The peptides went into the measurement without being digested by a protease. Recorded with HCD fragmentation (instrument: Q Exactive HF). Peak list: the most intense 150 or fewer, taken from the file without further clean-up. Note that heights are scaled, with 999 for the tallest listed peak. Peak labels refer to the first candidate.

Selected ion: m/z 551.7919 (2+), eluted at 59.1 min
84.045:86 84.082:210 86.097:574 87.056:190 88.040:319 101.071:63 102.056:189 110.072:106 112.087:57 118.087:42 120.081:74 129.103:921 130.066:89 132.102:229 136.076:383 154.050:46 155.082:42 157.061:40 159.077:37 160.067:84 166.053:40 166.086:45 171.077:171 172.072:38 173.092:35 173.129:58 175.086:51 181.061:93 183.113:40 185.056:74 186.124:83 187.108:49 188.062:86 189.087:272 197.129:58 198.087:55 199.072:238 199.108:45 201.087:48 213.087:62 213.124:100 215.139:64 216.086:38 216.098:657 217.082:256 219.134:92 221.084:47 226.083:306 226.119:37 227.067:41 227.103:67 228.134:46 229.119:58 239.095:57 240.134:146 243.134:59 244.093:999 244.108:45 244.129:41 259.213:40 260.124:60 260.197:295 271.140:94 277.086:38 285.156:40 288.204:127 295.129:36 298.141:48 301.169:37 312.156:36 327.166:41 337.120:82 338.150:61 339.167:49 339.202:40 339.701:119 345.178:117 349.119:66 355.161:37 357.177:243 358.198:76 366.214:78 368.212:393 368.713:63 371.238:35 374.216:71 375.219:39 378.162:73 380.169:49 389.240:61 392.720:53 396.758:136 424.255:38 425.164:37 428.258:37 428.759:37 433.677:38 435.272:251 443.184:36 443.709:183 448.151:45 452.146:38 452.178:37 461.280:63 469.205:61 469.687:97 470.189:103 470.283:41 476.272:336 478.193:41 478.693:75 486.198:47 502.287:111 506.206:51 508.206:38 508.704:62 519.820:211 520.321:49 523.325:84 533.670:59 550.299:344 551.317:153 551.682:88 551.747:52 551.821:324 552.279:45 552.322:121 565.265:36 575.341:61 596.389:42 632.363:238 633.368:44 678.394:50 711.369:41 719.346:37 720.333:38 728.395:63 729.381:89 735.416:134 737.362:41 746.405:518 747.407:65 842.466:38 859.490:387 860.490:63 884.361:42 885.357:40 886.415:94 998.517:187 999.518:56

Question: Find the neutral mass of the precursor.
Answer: First m/z − 1.00728, then × 2: 1101.569 Da.

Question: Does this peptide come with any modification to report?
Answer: Negative.

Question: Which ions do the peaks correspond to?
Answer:
y_1: 132.10
y_2: 260.20
y_3: 389.24
y_4: 476.27
y_5: 575.34
y_6: 632.36
y_7: 746.41
y_8: 859.49
b_2: 244.09
b_3: 357.18
y_7-H2O: 728.40
y_7-NH3: 729.38
y_8-NH3: 842.47
b_2-H2O: 226.08
b_2-NH3: 227.07
b_3-H2O: 339.17
a_1: 87.06
a_2: 216.10
internal GVS-H2O: 226.12
internal GVS: 244.13
internal NGV: 271.14
internal ING: 285.16
internal SEK-H2O: 327.17
internal SEK: 345.18
imm(E-H2O): 84.05
imm(K-NH3): 84.08
imm(L/I): 86.10
imm(E): 102.06
y_6 M+1: 633.37
y_7 M+1: 747.41
y_8 M+1: 860.49

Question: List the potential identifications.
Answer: NEINGVSEKL
Match probability: 99%